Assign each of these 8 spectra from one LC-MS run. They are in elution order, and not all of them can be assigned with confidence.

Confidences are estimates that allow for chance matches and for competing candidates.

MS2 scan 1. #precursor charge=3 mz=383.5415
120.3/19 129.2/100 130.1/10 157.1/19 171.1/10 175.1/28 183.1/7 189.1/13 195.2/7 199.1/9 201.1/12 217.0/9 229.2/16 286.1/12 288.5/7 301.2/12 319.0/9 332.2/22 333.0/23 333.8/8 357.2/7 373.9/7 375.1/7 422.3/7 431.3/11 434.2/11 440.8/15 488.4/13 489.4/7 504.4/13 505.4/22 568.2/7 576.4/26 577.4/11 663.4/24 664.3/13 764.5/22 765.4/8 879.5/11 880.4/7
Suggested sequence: GVLDTSAAMKR, probability 90%
What each peak is: 129.2 [a(2)] | 175.1 [y(1)] | 576.4 [y(5)] | 663.4 [y(6)] | 332.2 [y(6)++] | 505.4 [y(4)] | 764.5 [y(7)] | 157.1 [b(2) or y(1)-H2O] | 664.3 [y(6) 13C] | 286.1 [y(2)-NH3] | 431.3 [y(8)-H2O++] | 577.4 [y(5) 13C] | 879.5 [y(8)] | 434.2 [y(3)] | 765.4 [y(7) 13C] | 373.9 [y(7)-H2O++] | 357.2 [a(4)] | 880.4 [y(8) 13C]

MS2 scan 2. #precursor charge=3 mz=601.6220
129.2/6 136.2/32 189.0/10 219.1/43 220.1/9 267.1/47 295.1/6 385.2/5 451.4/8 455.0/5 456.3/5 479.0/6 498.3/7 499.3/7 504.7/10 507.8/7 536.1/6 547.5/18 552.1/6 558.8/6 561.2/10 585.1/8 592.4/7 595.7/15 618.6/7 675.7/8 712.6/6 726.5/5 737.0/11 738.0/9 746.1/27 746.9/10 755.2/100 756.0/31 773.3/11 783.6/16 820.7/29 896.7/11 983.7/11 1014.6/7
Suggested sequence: YMGTN(+0.98)DHSIASHLVTR, probability 90%
What each peak is: 755.2 [y(14)++] | 267.1 [a(2)] | 136.2 [immonium Y] | 820.7 [y(15)++] | 746.1 [y(14)-H2O++] | 547.5 [y(15)+++] | 783.6 [y(7)] | 595.7 [prec-H2O+++] | 896.7 [y(8)] | 983.7 [y(9)] | 561.2 [y(10)++] | 618.6 [y(11)++] | 712.6 [y(6)] | 295.1 [b(2)] | 552.1 [y(10)-H2O++] | 726.5 [y(13)++]

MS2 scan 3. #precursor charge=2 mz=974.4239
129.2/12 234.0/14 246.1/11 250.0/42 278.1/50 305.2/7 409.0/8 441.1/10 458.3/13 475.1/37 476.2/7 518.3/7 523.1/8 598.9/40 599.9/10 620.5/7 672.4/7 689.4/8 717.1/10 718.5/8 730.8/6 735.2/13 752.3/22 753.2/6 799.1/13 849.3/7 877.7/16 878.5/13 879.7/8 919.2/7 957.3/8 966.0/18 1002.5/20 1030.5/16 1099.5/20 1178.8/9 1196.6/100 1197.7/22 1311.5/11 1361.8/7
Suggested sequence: (+57.02)-GYMNNDPPPELNDEASK, probability 65%; else another sequence or form, probability 35%
What each peak is: 1196.6 [y(11)] | 278.1 [b(2)] | 250.0 [a(2)] | 598.9 [y(11)++] | 1197.7 [y(11) 13C] | 752.3 [b(6)] | 1002.5 [y(9)] | 1099.5 [y(10)] | 234.0 [y(2)] | 735.2 [b(6)-NH3] | 129.2 [y(1)-H2O] | 1311.5 [y(12)] | 523.1 [b(4)] | 409.0 [b(3)] | 849.3 [b(7)] | 305.2 [y(3)] | 753.2 [b(6) 13C]

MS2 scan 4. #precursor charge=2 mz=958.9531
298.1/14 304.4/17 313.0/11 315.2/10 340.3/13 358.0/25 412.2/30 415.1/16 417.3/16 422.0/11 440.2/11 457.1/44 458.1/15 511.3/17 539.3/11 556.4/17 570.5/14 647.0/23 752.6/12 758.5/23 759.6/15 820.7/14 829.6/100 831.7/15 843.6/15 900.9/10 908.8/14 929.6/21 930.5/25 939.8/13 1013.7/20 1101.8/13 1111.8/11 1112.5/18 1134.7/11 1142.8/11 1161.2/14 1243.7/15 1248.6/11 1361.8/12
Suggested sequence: DGANVVLN(+0.98)GFGNPEDIER, probability 60%; else DGANVVLNGFGN(+0.98)PEDIER, probability 30%; else another sequence or form, probability 10%
What each peak is, taking the likeliest candidate: 457.1 [b(5)] | 358.0 [b(4)] | 758.5 [y(6)] | 929.6 [y(8)] | 556.4 [b(6)] | 304.4 [y(2)] | 417.3 [y(3)] | 458.1 [b(5) 13C] | 340.3 [b(4)-H2O] | 1361.8 [y(12)] | 539.3 [b(6)-NH3] | 440.2 [b(5)-NH3] | 1248.6 [y(11)]

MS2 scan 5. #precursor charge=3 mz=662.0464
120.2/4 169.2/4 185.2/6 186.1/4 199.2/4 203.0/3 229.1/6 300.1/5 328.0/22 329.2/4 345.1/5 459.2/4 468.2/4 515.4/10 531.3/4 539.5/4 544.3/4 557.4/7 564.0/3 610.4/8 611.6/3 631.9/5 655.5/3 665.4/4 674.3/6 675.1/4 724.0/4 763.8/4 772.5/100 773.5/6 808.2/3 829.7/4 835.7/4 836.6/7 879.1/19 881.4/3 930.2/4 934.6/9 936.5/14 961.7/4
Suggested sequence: IDVLPVQGIN(+0.98)VYDILRR, probability 98%
What each peak is: 772.5 [y(13)++] | 328.0 [b(3)] | 936.5 [y(16)++] | 515.4 [y(13)+++] | 934.6 [y(7)] | 610.4 [y(10)++] | 557.4 [y(4)] | 674.3 [y(11)++] | 229.1 [b(2)] | 300.1 [a(3)] | 724.0 [y(12)++] | 835.7 [y(6)] | 655.5 [y(5)-NH3]

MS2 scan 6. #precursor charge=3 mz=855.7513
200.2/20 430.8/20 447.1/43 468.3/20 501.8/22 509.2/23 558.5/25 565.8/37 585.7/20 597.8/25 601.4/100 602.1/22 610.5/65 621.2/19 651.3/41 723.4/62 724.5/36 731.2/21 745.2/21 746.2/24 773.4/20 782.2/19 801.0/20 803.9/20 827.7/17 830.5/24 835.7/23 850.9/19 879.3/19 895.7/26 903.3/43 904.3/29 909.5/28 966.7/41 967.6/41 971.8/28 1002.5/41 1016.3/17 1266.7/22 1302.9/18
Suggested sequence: (+43.01)-AC(+57.02)ERDDLVQAVGEIGSVIYGQSR, probability 35%; else another sequence or form, probability 65%
What each peak is: 601.4 [b(10)++] | 610.5 [y(5)] | 723.4 [y(6)] | 447.1 [y(4)] | 903.3 [b(7)] | 1002.5 [b(8)] | 966.7 [y(9)] | 651.3 [b(11)++] | 565.8 [b(9)++] | 724.5 [y(6) 13C] | 904.3 [b(7) 13C] | 909.5 [y(8)] | 501.8 [b(8)++] | 782.2 [y(15)++]

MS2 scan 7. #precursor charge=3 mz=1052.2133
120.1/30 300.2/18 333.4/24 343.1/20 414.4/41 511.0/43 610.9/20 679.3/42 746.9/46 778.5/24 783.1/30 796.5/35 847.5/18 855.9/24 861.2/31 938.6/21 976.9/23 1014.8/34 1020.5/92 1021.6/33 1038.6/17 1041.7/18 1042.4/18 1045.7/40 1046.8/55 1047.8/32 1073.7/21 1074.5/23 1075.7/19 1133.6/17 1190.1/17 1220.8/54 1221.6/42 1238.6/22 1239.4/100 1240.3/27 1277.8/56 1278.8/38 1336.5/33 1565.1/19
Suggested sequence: (+43.01)-AIDAAGHPALLFVDGVSSIGSLPFKADEWK, probability 30%; else another sequence or form, probability 70%
What each peak is: 1020.5 [y(8)] | 1277.8 [y(11)] | 1220.8 [y(10) or b(12)] | 746.9 [b(15)++] | 511.0 [y(8)++] | 679.3 [b(7)] | 414.4 [b(4)] | 1278.8 [y(11) 13C] | 1021.6 [y(8) 13C] | 861.2 [y(16)++] | 783.1 [y(14)++] | 120.1 [immonium F] | 333.4 [y(2)] | 976.9 [y(28)+++] | 1238.6 [y(23)++] | 938.6 [y(27)+++] | 1073.7 [b(11)] | 610.9 [b(12)++ or y(10)++] | 1565.1 [y(14)] | 847.5 [b(9)] | 1041.7 [y(19)++] | 1190.1 [y(22)++ or b(24)++] | 1133.6 [y(9)]

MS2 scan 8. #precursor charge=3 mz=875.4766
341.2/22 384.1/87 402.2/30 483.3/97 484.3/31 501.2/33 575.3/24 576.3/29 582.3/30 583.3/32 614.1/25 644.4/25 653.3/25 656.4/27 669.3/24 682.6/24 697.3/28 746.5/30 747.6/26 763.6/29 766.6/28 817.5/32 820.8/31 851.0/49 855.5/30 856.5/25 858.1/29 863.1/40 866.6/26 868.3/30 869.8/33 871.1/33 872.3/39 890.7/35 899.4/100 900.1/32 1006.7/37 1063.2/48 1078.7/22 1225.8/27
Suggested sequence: (+43.01)-AGETVLTLGTGGVSIFAIQLAHAAGAR, probability 35%; else another sequence or form, probability 65%
What each peak is: 899.4 [y(19)++] | 483.3 [b(5)-H2O] | 384.1 [b(4)-H2O or y(8)++] | 869.8 [prec-H2O+++] | 501.2 [b(5)] | 484.3 [b(5)-H2O 13C] | 402.2 [b(4)] | 582.3 [y(6)] | 697.3 [b(7)-H2O] | 766.6 [y(8)] | 1225.8 [y(12) or b(26)++] | 653.3 [y(7)] | 1078.7 [y(11)]

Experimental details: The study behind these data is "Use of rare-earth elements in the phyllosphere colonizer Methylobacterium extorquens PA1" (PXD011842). The biological source of the sample is Methylorubrum extorquens PA1. Recorded for this sample: strain: PA1; material: bacterial cells. Proteolysis was carried out with trypsin. Note that the data were acquired on Orbitrap Fusion with HCD fragmentation. MS2 resolution: low (0.5 m/z tolerance).